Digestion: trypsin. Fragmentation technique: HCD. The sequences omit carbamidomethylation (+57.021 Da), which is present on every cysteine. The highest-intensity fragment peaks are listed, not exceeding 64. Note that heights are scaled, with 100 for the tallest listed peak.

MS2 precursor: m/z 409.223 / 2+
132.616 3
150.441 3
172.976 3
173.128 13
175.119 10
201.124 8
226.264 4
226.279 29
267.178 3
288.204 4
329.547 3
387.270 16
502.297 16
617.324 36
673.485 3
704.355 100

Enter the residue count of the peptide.
7 residues.

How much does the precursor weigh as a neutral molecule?
The m/z less the proton mass (1.00728), all multiplied by 2, is 816.431 Da.

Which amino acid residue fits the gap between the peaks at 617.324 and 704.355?
Observed 87.031, residue mass 87.032, matched to serine (S).

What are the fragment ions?
704.36: y6
617.32: y5
502.30: y4
387.27: y3
173.13: a2
175.12: y1
201.12: b2
288.20: y2

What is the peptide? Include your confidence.
#1 ISDDVIR [probable]
#2 LSDDLVR [outside chance]

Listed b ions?
b2.

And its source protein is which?
SF4 helicase domain-containing protein (CHLRE_12g514950v5, A0A2K3D3N5, Chlamydomonas reinhardtii), residues 792 to 798.

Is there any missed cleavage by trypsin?
No missed sites.

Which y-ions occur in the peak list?
y1, y2, y3, y4, y5 and y6.